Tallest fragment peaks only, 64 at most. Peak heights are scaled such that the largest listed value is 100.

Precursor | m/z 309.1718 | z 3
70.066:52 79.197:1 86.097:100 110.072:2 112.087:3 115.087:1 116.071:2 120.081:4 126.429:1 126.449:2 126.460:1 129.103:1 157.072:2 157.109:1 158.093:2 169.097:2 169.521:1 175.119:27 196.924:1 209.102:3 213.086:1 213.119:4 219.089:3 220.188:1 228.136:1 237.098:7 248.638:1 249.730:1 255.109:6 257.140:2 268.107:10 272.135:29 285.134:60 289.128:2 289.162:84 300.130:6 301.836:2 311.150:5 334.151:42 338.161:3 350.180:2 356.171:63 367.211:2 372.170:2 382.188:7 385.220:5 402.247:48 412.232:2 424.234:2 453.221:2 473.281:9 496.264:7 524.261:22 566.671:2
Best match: FHAPALNR
Reliability: almost certain
Mods: none | Molecular formula: C42H64N14O10 | Monoisotopic mass: 924.4930 Da | Share of listed intensity explained: 81% | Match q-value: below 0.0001 | Protein: Phosphoglycerate mutase family protein (SMACR_06797, A0A8S8ZLH6) | Location: 168-175 | Protein's organism: Sordaria macrospora
Peaks accounted for: 175.119 y1; 289.162 y2; 402.247 y3; 473.281 y4; 285.134 b2; 356.171 b3; 453.221 b4; 524.261 b5; 157.109 y1-H2O; 158.093 y1-NH3; 272.135 y2-NH3; 385.220 y3-NH3; 338.161 b3-H2O; 257.140 a2; 496.264 a5; 169.097 AP internal; 209.102 HA internal; 228.136 LN internal; 70.066 imm. P; 86.097 imm. L/I; 110.072 imm. H; 112.087 imm. R-NH3; 120.081 imm. F

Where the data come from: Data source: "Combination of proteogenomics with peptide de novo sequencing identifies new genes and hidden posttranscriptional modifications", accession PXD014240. Sample origin: Sordaria macrospora. Recorded for this sample: strain: R19027 (wild type); genotype: wild type; genome: PRJNA391581; material: mycelium; time: 7 days; medium: BMM liquid medium; method: trypsin digestion, pH 8. Protease used: trypsin.